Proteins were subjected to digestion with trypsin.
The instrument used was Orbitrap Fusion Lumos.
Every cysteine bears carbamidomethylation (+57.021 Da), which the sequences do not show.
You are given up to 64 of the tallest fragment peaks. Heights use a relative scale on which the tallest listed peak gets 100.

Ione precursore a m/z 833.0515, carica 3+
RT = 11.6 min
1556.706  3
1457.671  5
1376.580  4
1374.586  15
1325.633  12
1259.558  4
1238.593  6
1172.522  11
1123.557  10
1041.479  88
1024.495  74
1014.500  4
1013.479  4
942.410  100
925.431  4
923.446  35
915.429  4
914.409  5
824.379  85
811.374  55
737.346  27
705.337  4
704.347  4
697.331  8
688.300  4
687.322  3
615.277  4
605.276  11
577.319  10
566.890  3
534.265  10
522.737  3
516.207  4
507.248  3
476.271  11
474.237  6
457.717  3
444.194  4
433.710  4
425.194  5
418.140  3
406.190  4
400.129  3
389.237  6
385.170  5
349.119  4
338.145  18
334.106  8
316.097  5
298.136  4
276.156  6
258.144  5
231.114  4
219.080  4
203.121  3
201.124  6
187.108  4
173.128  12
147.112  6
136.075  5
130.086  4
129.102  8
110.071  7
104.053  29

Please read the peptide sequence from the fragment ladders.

From precursor m/z 833.0515 and charge 3+, the neutral mass comes to 2496.133 Da.

y ions: C-terminus first, starting mass water plus a proton (19.018):
y1 147.112: +128.094 = K
y2 276.156: +129.044 = E
y3 389.237: +113.081 = L/I
y4 476.271: +87.034 = S
y5 577.319: +101.048 = T
y6 737.346: +160.027 = C(+57.02)
y7 824.379: +87.033 = S
y8 923.446: +99.067 = V
y9 1024.495: +101.049 = T
y10 1123.557: +99.062 = V
y11 1238.593: +115.036 = D
y12 1325.633: +87.040 = S
Difference between MH+ and the last y ion: 1171.51 = an unread stretch

Starting from a proton (1.007), the b series reads from the N-terminus:
b(n) 338.145: +337.138 = an unread stretch
b(n) 534.265: +196.120 = tentatively P + V, order unknown
b(n) 697.331: +163.066 = Y
b(n) 811.374: +114.043 = N
b(n) 942.410: +131.036 = M
b(n) 1041.479: +99.069 = V
b(n) 1172.522: +131.043 = M
b(n) 1259.558: +87.036 = S
b(n) 1374.586: +115.028 = D

Reading, N- to C-terminus: {337.138}{196.120}YNMVMSDVTVSCTSLEK (unresolved stretches are given as masses). Any L could be I.

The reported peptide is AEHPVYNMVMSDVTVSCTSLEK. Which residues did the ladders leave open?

337.138 Da is AEH, whose residues add up to 337.139.
196.120 Da is PV, whose residues add up to 196.121.
Total: 2496.133 Da calculated, 2496.133 Da from the precursor.

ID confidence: 99%
Peak annotations:
mz,ion
104.053,M immonium
110.071,H immonium
129.102,y1-18
130.086,y1-17
136.075,Y immonium
147.112,y1
173.128,internal VT-28
187.108,internal VS
201.124,internal VT
203.121,internal MV-28
219.080,internal MS
231.114,internal MV
258.144,y2-18
276.156,y2
316.097,internal MSD-18
334.106,internal MSD
338.145,b3
349.119,internal SCT
389.237,y3
406.190,b7^2
474.237,internal PVYN
476.271,y4
534.265,b5
577.319,y5
605.276,internal PVYNM
697.331,b6
704.347,internal PVYNMV
737.346,y6
811.374,b7
824.379,y7
923.446,y8
942.410,b8
1013.479,a9
1024.495,y9
1041.479,b9
1123.557,y10
1172.522,b10
1238.593,y11
1259.558,b11
1325.633,y12
1374.586,b12